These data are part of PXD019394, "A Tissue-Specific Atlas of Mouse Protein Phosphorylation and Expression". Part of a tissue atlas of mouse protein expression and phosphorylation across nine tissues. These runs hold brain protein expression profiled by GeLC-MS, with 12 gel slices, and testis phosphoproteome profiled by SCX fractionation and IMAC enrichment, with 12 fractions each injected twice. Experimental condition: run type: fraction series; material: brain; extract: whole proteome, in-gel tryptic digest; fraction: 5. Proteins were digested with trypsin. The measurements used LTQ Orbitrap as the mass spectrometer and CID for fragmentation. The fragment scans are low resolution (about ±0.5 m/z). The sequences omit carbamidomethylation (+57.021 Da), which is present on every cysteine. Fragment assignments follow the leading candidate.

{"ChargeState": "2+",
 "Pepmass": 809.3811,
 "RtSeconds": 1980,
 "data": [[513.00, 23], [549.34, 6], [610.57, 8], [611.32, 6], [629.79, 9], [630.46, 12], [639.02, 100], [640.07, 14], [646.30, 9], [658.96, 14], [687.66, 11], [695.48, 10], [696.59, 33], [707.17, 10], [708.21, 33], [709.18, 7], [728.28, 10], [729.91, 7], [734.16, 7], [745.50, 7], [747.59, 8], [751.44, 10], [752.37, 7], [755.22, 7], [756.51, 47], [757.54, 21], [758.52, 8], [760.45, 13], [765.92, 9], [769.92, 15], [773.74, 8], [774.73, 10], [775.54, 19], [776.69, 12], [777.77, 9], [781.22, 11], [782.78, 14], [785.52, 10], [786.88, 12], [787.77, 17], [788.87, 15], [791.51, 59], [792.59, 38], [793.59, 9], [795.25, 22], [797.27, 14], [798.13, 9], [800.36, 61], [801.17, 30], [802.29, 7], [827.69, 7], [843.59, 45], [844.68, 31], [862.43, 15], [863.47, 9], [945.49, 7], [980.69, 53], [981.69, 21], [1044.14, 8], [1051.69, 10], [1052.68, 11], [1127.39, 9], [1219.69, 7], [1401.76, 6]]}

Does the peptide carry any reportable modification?
Nope.

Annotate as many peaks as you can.
756.51 [y6], 843.59 [y7 +S], 980.69 [y8 +H], 1051.69 [y9 +A], 1219.69 [y11 +PA], 610.57 [y11²⁺], 639.02 [y12²⁺ +G], 696.59 [y13²⁺ +D], 775.54 [b8], 862.43 [b9 +S], 549.34 [b6-H2O], 747.59 [a8], 800.36 [prec-H2O²⁺], 757.54 [y6 iso1], 776.69 [b8 iso1], 844.68 [y7 iso1], 863.47 [b9 iso1], 981.69 [y8 iso1]

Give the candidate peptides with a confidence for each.
PEDGPAAHSPEQVQR
Confidence: confident, 99%